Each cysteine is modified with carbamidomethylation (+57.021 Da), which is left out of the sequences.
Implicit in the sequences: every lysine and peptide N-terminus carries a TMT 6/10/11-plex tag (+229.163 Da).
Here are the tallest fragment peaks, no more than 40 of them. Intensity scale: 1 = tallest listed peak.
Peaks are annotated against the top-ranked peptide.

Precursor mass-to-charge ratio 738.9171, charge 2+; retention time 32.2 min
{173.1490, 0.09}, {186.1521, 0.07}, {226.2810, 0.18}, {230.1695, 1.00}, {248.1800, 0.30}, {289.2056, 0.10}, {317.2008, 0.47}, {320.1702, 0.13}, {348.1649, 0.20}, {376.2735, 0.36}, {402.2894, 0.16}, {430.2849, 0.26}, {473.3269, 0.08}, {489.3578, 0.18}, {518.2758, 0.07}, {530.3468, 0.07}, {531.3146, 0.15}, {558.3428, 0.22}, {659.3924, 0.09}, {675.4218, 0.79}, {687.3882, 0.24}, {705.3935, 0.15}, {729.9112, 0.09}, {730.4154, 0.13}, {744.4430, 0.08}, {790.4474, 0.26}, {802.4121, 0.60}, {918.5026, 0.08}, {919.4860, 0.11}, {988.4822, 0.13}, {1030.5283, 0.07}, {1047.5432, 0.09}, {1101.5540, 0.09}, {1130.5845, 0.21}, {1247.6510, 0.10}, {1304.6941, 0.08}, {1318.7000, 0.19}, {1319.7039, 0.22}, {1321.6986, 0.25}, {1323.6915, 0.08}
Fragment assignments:
ion	m/z
y_1 +K	376.2735
y_2 +L	489.3578
y_4 +GE	675.4218
y_5 +N(deam)	790.4474
y_6 +E	919.4860
y_7 +Q	1047.5432
b_1 +S	317.2008
b_2 +I	430.2849
b_3 +Q	558.3428
b_4 +E	687.3882
b_5 +N(deam)	802.4121
b_7 +GE	988.4822
b_8 +L	1101.5540
y_7-NH3	1030.5283
a_1	289.2056
a_2	402.2894
a_3	530.3468
a_4	659.3924
parent-H2O++	729.9112
intact tag	230.1695
parent-H2O++ 13C	730.4154
ID: SIQEN(deam)GELK, 0.99
Modifications: deamidation on N5 | Monoisotopic mass: 1475.8237 Da | Precursor mass error: -2.8 ppm | Explained intensity: 67% | Protein match: UDP-glucuronic acid decarboxylase 1 (UXS1, Q8NBZ7) | Residues: 42-50 | Species: Homo sapiens | Order taken from the database: G6-E7

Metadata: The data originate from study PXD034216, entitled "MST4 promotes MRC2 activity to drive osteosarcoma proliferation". This sample is of Homo sapiens origin. Conditions of this sample: strain: SaOS-2; material: osteosarcoma cells; tmt mix: MST4 overexpression and empty vector control, three replicates each. For digestion, trypsin was used. Acquired on Orbitrap Fusion with HCD.